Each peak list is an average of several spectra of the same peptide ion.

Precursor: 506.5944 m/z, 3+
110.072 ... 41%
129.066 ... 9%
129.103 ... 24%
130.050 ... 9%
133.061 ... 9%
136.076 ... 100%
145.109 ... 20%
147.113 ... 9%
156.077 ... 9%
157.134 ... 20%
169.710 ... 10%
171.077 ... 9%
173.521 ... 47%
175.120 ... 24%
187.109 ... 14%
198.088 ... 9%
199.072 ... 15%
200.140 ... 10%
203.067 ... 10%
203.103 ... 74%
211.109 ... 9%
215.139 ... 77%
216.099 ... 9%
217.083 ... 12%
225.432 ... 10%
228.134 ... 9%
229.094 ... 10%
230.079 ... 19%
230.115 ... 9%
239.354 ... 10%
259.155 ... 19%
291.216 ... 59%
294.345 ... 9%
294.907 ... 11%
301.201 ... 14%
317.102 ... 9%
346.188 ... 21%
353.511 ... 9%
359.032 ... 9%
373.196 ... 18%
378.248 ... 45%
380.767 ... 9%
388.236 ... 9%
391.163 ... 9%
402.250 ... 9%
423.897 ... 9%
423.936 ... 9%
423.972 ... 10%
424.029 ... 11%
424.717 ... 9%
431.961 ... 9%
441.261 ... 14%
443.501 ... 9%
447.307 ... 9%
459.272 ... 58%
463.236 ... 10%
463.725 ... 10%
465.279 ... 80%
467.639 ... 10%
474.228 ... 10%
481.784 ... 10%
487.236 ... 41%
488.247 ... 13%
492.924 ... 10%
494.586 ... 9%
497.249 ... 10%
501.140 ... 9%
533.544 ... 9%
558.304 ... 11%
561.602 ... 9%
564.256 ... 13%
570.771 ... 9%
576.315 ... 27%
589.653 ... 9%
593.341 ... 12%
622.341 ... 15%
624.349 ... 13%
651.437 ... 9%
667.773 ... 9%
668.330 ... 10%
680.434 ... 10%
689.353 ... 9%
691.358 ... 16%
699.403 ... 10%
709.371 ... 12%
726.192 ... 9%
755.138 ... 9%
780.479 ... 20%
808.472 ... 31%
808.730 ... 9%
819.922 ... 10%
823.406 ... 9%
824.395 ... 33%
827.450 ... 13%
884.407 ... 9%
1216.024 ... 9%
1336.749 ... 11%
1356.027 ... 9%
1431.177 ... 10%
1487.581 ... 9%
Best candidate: [+144.1021]-NSIYSDTQSSK[+144.1021]
Posterior probability: 0.99
Chemical formula: C58[13C]6H104N16[15N]2O24
Matched intensity: 31%
Order not shown by the fragments: none
Identified fragments:
136.076  imm(Y)
465.279  y3
291.216  y1
459.272  b3
378.248  y2
824.395  b6
576.315  y4-NH3
346.188  b2
145.109  tag ion
259.155  b1
691.358  b5-H2O
622.341  b4
441.261  b3-H2O
593.341  y4
709.371  b5

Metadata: Sample from Plasmodium falciparum. Fragmentation used: HCD.